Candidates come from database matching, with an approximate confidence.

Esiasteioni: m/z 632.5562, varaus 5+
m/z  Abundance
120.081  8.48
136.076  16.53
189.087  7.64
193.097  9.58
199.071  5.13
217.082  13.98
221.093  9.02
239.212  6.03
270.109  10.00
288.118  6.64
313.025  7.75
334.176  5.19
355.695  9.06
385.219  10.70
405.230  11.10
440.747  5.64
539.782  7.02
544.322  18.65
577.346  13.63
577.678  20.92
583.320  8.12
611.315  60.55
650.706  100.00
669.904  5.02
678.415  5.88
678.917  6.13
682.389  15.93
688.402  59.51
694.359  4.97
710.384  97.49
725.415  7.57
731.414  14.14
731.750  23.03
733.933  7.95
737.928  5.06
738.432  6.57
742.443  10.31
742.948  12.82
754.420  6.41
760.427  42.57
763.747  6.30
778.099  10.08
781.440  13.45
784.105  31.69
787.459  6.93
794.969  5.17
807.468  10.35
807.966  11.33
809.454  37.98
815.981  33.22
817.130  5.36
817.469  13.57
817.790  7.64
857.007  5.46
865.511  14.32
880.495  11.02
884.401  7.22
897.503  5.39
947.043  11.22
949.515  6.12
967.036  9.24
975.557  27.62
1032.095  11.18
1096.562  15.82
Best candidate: LRDPEVVASELGYVFQAITLTRQRLAGR (90%)
Mods: none | Chemical formula: C140H232N42O41 | Intensity explained: 90% | Bond coverage: 13 of 27 | Protein match: Uroporphyrinogen decarboxylase (UROD, P06132) | Organism: Homo sapiens
Labelled peaks: [(120.08, "imm(F)"), (136.08, "imm(Y)"), (189.09, "int. SE-CO"), (193.10, "int. GY-CO"), (199.07, "int. SE-H2O"), (217.08, "int. SE"), (221.09, "int. GY"), (270.11, "int. ASE-H2O"), (288.12, "int. ASE"), (334.18, "int. LGY"), (355.70, "b6++"), (385.22, "b3"), (405.23, "b7++"), (440.75, "b8++"), (539.78, "b10-H2O++"), (544.32, "y14+++"), (577.35, "y15+++"), (577.68, "y15+++ iso1"), (583.32, "a5"), (611.32, "b5"), (650.71, "y17+++"), (669.90, "y12-NH3++"), (678.42, "y12++"), (678.92, "y12++ iso1"), (682.39, "a6"), (688.40, "y18+++"), (710.38, "b6"), (731.41, "y19+++"), (731.75, "y19+++ iso1"), (733.93, "y13-NH3++"), (742.44, "y13++"), (742.95, "y13++ iso1"), (760.43, "y20+++"), (784.11, "y21+++"), (807.47, "y14-NH3++"), (807.97, "y14-NH3++ iso1"), (809.45, "b7"), (815.98, "y14++"), (817.13, "y22+++"), (817.47, "y22+++ iso1"), (857.01, "y15-NH3++"), (865.51, "y15++"), (880.50, "b8"), (947.04, "y16++"), (949.52, "b9-H2O"), (967.04, "y17-NH3++"), (975.56, "y17++"), (1032.10, "y18++"), (1096.56, "b10")]

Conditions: The biological source of the sample is Homo sapiens. Digestion: trypsin. Fragmentation used: HCD.